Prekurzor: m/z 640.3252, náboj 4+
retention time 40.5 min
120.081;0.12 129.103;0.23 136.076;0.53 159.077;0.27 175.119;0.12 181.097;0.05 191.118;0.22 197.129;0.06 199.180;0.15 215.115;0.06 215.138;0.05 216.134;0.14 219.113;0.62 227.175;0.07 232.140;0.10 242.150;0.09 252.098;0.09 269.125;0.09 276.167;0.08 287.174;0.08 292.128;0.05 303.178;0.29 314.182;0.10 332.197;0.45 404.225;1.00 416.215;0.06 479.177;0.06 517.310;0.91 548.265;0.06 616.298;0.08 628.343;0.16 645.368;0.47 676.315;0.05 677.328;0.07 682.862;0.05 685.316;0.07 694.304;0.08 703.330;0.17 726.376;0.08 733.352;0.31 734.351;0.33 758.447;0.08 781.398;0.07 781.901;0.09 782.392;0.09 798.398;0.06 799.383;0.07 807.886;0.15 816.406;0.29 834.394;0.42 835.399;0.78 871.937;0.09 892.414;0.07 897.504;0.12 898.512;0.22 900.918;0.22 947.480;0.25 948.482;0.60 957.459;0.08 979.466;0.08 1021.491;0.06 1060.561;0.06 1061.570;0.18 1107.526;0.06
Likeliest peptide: SKAEAESLYQSKYEE[Carbamidomethyl]LQITAGR
Chance of being right: 80%
Measured neutral mass: 2557.272 Da
Explained peaks:
175.119: y(1)
232.140: y(2)
303.178: y(3)
404.225: y(4)
517.310: y(5)
645.368: y(6)
758.447: y(7)
682.862: y(11)^2
726.376: y(12)^2
871.937: y(14)^2
216.134: b(2)
287.174: b(3)
416.215: b(4)
616.298: b(6)
703.330: b(7)
816.406: b(8)
979.466: b(9)
1107.526: b(10)
807.886: b(14)^2
900.918: b(15)^2
957.459: b(16)^2
1021.491: b(17)^2
215.115: y(2)-NH3
628.343: y(6)-NH3
314.182: y(6)-H2O^2
781.398: y(13)-H2O^2
781.901: y(13)-NH3^2
685.316: b(7)-H2O
798.398: b(8)-H2O
799.383: b(8)-NH3
734.351: b(13)-H2O^2
892.414: b(15)-NH3^2
197.129: IT-H2O internal
215.138: IT internal
242.150: LQ internal
292.128: YQ internal
479.177: YEE[Carbamidomethyl] internal
136.076: Imm-Y

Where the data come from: Sample from Homo sapiens. The proteins underwent trypsin digestion. MS2 spectra: HCD, acquired on Q Exactive.